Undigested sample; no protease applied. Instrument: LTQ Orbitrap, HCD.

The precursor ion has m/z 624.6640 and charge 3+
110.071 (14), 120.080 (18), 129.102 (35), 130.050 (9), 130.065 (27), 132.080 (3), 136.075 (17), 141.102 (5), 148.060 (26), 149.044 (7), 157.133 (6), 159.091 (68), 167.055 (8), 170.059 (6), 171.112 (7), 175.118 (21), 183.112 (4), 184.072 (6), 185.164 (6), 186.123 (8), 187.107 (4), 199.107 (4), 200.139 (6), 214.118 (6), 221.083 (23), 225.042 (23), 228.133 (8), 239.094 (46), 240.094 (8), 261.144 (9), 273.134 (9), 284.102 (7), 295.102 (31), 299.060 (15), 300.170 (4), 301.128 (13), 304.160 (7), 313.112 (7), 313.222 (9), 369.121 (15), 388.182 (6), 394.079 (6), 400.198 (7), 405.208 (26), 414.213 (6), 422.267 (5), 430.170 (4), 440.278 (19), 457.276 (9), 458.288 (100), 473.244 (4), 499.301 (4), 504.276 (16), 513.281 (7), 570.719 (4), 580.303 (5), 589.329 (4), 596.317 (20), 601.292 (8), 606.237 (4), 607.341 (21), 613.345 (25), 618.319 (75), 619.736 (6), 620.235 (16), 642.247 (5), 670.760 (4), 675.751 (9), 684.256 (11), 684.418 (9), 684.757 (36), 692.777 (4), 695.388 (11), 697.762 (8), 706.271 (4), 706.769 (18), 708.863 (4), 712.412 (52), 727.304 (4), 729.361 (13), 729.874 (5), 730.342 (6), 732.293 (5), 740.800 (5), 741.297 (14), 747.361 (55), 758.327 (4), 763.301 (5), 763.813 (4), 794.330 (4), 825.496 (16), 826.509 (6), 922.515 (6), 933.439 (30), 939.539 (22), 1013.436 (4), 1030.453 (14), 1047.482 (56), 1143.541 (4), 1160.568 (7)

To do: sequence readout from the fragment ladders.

Charge 3+ and m/z 624.6640 put the neutral mass of the precursor at 1870.970 Da.

For the y series, read from the C-terminus and start from water plus a proton (19.018):
y1 175.118: +156.100 = R
y2 304.160: +129.042 = E
y3 405.208: +101.048 = T
y4 504.276: +99.068 = V
y5 618.319: +114.043 = N
y6 747.361: +129.042 = E
y7 933.439: +186.078 = W
y8 1047.482: +114.043 = N
y9 1160.568: +113.086 = L/I
Taking the last y ion from MH+ leaves 711.41 = residues left unassigned

In the b series, reading runs from the N-terminus and begins at a proton (1.007):
b2 200.139: +199.132 = tentatively A + K, order unknown
b3 313.222: +113.083 = L/I
b4 499.301: +186.079 = W
b5 613.345: +114.044 = N
b6 712.412: +99.067 = V
b7 825.496: +113.084 = L/I
b8 939.539: +114.043 = N

The steps fix [199.132 Da]LWNVLNWENVTER, where a mass stands for residues that they leave open. I and L are not distinguished.

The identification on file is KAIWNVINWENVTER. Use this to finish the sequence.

KA accounts for the 199.132 gap (calc. 199.132).
The whole peptide comes to 1870.969 Da, against 1870.970 measured.

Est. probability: 0.99
Labelled peaks: y5 = 618.32, imm. W = 159.09, y8 = 1047.48, y6 = 747.36, b6 = 712.41, y7 = 933.44, y3 = 405.21, b5 = 613.35, b8 = 939.54, y1 = 175.12, b5-NH3 = 596.32, b7 = 825.50, y4 = 504.28, y8-NH3 = 1030.45, int. WN = 301.13, b6-NH3 = 695.39, b3 = 313.22, a6 = 684.42, int. WN-CO = 273.13, int. IN = 228.13, y5-NH3 = 601.29, int. NV-CO = 186.12, int. WNV = 400.20, y9 = 1160.57, y2 = 304.16, int. IWNV = 513.28, b8-NH3 = 922.52, int. NV = 214.12, b2 = 200.14, y6-NH3 = 730.34, int. IWN = 414.21, y3-NH3 = 388.18, y9-NH3 = 1143.54, b4 = 499.30, b2-NH3 = 183.11, int. IW = 300.17, int. NWE = 430.17